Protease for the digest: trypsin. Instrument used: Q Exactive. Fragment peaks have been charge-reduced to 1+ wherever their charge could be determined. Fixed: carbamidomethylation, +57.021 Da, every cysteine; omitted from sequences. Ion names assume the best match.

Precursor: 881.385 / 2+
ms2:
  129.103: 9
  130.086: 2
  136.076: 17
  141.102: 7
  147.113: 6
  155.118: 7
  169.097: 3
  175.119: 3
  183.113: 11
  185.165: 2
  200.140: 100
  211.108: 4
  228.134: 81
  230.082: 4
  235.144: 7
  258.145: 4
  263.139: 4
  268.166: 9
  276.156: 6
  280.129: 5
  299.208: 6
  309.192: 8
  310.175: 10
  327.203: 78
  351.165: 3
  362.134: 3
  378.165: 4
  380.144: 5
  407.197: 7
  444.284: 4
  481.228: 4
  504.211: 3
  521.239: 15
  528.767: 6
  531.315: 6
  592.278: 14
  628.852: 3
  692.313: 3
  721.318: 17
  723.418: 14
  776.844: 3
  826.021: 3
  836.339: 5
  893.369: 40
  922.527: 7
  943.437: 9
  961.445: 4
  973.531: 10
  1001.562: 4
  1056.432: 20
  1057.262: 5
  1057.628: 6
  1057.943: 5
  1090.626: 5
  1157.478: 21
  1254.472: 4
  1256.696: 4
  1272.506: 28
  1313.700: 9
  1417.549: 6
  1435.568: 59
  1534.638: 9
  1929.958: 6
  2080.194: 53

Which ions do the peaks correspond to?
147.113 y1 +K; 276.156 y2 +E; 407.197 y3 +M; 521.239 y4 +N; 592.278 y5 +A; 721.318 y6 +E; 836.339 y7 +D; 893.369 y8 +G; 1056.432 y9 +Y; 1157.478 y10 +T; 1272.506 y11 +D; 1435.568 y12 +Y; 1534.638 y13 +V; 228.134 b2 +NL; 327.203 b3 +V; 129.103 y1-H2O; 130.086 y1-NH3; 258.145 y2-H2O; 504.211 y4-NH3; 1417.549 y12-H2O; 211.108 b2-NH3; 309.192 b3-H2O; 310.175 b3-NH3; 200.140 a2; 299.208 a3; 235.144 internal VY-CO; 263.139 internal VY; 362.134 internal YDT-H2O; 378.165 internal VYD; 380.144 internal YDT; 136.076 Y immonium

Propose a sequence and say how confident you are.
NLVYDTYGDEANMEK
Match confidence: 99%
Not ruled out: none